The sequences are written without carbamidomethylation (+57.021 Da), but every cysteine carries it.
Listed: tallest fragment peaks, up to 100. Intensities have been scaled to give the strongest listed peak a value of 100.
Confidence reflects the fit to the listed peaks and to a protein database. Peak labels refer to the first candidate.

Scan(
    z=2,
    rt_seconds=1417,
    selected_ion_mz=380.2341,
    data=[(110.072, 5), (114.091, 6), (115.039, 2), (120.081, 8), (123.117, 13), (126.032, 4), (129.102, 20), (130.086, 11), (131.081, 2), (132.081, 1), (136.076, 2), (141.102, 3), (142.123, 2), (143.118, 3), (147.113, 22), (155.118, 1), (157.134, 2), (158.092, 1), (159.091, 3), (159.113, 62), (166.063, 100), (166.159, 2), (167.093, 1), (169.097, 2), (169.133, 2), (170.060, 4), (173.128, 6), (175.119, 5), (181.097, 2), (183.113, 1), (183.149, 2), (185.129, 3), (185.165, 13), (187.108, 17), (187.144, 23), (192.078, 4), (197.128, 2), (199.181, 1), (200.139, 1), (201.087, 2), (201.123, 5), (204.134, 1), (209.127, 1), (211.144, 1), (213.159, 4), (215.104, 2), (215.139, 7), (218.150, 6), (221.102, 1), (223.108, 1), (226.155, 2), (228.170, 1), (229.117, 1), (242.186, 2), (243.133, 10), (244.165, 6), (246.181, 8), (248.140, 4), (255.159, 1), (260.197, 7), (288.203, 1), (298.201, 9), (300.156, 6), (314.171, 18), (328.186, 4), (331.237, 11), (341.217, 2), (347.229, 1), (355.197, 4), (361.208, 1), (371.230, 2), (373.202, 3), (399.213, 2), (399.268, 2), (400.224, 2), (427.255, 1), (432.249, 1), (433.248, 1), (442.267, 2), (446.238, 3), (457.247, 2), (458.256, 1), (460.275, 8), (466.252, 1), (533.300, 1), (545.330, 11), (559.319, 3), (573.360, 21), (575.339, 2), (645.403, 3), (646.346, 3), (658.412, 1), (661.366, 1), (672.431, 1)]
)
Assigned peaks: y1 (147.113), y2 (260.197), y3 (331.237), y4 (460.275), y5 (573.360), y6 (672.431), b2 (187.108), y1-H2O (129.102), y1-NH3 (130.086), y2-H2O (242.186), y4-H2O (442.267), b2-H2O (169.097), a2 (159.113), p-H2O++ (371.230), int IEA (314.171), int IEAL (427.255)
Proposed peptide: SVIEALK
Est. probability: 99%
PTMs: none
Intensity explained: 36%
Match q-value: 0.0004
From protein: Ribosome-recycling factor, mitochondrial (MRRF, Q96E11)
Neutral mass: 758.454 Da

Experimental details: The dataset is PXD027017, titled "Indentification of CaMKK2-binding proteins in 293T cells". Sample: Homo sapiens. Digestion protease: trypsin. Instrument: Q Exactive; fragmentation: HCD.